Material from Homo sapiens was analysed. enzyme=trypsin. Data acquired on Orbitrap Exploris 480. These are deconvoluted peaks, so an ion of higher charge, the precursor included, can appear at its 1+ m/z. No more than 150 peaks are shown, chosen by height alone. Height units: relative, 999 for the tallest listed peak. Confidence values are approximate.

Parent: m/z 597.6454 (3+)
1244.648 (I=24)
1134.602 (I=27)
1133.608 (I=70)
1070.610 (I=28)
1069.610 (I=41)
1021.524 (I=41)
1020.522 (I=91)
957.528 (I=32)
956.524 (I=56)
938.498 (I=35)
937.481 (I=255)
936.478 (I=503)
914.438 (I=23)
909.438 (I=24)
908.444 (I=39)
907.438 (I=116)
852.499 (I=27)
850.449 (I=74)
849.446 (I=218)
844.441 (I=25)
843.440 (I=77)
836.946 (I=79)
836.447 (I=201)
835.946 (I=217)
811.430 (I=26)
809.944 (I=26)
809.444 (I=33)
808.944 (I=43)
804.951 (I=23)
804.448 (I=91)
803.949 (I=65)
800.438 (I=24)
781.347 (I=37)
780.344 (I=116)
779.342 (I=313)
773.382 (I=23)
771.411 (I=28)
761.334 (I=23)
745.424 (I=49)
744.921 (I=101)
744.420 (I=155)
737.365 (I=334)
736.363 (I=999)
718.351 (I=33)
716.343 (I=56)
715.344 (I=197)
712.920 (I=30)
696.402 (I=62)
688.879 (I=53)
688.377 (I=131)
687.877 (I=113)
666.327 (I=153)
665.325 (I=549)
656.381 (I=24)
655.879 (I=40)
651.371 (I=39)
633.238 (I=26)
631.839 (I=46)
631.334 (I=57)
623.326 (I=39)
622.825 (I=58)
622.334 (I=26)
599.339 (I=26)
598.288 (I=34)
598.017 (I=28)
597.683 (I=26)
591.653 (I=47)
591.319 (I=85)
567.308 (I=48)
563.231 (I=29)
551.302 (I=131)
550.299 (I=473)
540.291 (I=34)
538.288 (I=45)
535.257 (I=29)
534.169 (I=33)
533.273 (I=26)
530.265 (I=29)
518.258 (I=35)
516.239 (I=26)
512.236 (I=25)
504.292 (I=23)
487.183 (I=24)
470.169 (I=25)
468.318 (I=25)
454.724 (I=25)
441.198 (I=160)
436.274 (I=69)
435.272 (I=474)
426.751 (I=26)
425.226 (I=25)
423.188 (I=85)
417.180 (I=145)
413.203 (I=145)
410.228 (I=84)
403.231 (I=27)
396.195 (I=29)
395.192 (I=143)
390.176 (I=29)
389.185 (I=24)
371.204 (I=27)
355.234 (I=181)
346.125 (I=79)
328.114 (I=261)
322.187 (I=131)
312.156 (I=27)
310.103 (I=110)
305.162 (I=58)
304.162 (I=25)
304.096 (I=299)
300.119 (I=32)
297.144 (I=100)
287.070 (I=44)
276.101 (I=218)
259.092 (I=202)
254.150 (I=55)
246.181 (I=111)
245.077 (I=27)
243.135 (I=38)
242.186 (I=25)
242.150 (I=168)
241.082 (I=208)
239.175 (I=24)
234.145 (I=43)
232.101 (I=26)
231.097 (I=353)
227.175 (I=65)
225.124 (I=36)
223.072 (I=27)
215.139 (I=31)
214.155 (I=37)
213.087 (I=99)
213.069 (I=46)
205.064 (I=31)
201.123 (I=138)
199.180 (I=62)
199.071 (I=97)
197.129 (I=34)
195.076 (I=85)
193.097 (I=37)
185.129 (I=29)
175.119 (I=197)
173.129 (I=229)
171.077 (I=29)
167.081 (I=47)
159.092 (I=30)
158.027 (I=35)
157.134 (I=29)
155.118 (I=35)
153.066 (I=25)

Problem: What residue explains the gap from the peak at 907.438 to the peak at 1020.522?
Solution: Delta = 113.084; match: leucine or isoleucine (L/I) (residue mass 113.084).

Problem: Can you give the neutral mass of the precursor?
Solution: 1789.914 Da. Working: subtract the proton mass 1.00728 from the m/z, then multiply by 3.

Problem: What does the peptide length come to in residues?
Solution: The peptide is 14 residues long.

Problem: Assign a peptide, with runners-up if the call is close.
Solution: C[Propionamide]EILQLLKPM[Oxidation]C[Carbamidomethyl]EVK
Conf.: 0.85

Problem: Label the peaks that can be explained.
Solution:
246.181 y2
276.101 a2
304.096 b2
389.185 a3
390.176 y6(2+)
417.180 b3
530.265 b4
535.257 y4
567.308 y9(2+)
599.339 y10-CH4SO(2+)
622.334 y10-H2O(2+)
622.825 y10-NH3(2+)
623.326 y10-NH3(2+) 13C
631.334 y10(2+)
631.839 y10(2+) 13C
655.879 y11-CH4SO(2+)
656.381 y11-CH4SO(2+) 13C
687.877 y11(2+)
688.377 y11(2+) 13C
688.879 y11(2+) 13C2
715.344 y6-CH4SO
716.343 y6-CH4SO 13C
744.420 y12(2+)
744.921 y12(2+) 13C
745.424 y12(2+) 13C2
761.334 y6-H2O
771.411 b6
773.382 b12(2+)
779.342 y6
780.344 y6 13C
781.347 y6 13C2
808.944 y13(2+)
809.444 y13(2+) 13C
809.944 y13(2+) 13C2
843.440 y7-CH4SO
844.441 y7-CH4SO 13C
907.438 y7
908.444 y7 13C
956.524 y8-CH4SO
957.528 y8-CH4SO 13C
1020.522 y8
1021.524 y8 13C
1069.610 y9-CH4SO
1070.610 y9-CH4SO 13C
1133.608 y9
1134.602 y9 13C
1244.648 y10-NH3